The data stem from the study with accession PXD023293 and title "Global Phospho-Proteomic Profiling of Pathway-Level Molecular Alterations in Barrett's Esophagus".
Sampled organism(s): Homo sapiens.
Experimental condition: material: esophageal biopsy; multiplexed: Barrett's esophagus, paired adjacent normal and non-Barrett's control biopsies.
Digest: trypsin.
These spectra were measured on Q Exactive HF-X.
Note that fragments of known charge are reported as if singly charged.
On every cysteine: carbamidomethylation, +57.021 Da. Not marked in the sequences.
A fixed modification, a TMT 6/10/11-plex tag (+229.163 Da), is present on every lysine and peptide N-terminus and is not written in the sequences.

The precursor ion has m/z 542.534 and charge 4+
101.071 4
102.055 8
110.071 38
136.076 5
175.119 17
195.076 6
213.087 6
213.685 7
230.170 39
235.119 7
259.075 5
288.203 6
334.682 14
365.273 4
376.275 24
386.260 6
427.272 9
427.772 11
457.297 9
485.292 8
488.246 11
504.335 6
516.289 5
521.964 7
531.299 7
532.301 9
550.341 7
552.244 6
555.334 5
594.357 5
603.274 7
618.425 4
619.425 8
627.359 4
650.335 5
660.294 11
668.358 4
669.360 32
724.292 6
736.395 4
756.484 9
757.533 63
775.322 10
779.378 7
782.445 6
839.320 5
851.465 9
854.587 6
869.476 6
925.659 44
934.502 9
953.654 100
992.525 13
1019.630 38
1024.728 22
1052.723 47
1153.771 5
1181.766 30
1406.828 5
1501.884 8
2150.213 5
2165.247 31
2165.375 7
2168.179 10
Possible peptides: {"VAKPVVEM(ox)DGDEM(ox)TR": "almost certain, 99%"}
Modified residues: oxidation on M8 and oxidation on M13; Monoisotopic mass: 2166.1066 Da; Share of listed intensity explained: 50%; Bonds covered: 9 of 14; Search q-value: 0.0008; Protein: Isocitrate dehydrogenase [NADP], mitochondrial (IDH2, P48735); Position in protein: 46-60; Measured neutral mass: 2166.107 Da; Order not shown by the fragments: V1-K3, G10-D11, E12-T14
What each peak is:
175.119	y1
552.244	y4
724.292	y6
839.320	y7
757.533	b3
854.587	b4
953.654	b5
1052.723	b6
1181.766	b7
488.246	y4-CH4SO
603.274	y5-CH4SO
660.294	y6-CH4SO
775.322	y7-CH4SO
925.659	a5
1024.728	a6
1153.771	a7
102.055	E immonium
230.170	cleaved tag